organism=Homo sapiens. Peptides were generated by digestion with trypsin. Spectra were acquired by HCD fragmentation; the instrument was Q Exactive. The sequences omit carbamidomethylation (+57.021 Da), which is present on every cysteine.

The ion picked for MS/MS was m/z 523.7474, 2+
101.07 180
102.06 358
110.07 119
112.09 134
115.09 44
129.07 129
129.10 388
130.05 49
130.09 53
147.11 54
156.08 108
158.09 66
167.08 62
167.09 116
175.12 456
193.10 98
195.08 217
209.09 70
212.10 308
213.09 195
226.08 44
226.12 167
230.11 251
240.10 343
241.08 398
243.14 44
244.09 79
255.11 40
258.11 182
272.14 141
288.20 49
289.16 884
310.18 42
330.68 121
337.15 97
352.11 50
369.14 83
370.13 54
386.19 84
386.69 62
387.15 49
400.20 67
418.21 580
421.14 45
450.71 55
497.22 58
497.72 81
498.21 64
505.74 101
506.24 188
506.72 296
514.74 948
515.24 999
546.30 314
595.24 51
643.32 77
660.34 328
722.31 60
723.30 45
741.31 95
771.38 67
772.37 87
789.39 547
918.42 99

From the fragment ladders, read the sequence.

For the precursor at m/z 523.7474 in charge state 2+, the neutral mass is 1045.480 Da.

Series: y; read from: C-terminus; start: water plus a proton (19.018):
y1 175.12: +156.10 = R
y2 289.16: +114.04 = N
y3 418.21: +129.05 = E
y4 546.30: +128.09 = K
y5 660.34: +114.04 = N
y6 789.39: +129.05 = E
y7 918.42: +129.03 = E
Final y -> MH+: 128.07 = Q

For the b series, read from the N-terminus and start from a proton (1.007):
b2 258.11: +257.10 = a gap consistent with A + W, or C(+57.02) + P, or E + Q
b3 387.15: +129.04 = E

The peptide in the match is QEENKENR, at 1045.479 Da by calculation.

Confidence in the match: almost certain
Peaks accounted for: 175.12 = y1; 289.16 = y2; 418.21 = y3; 546.30 = y4; 660.34 = y5; 330.68 = y5²⁺; 789.39 = y6; 918.42 = y7; 258.11 = b2; 387.15 = b3; 158.09 = y1-NH3; 272.14 = y2-NH3; 400.20 = y3-H2O; 643.32 = y5-NH3; 771.38 = y6-H2O; 772.37 = y6-NH3; 386.19 = y6-H2O²⁺; 450.71 = y7-H2O²⁺; 240.10 = b2-H2O; 241.08 = b2-NH3; 369.14 = b3-H2O; 370.13 = b3-NH3; 741.31 = b6-NH3; 101.07 = a1; 230.11 = a2; 514.74 = p-H2O²⁺; 515.24 = p-NH3²⁺; 226.08 = int EN-H2O; 243.14 = int NK; 244.09 = int EN; 102.06 = Imm-E; 112.09 = Imm-R-NH3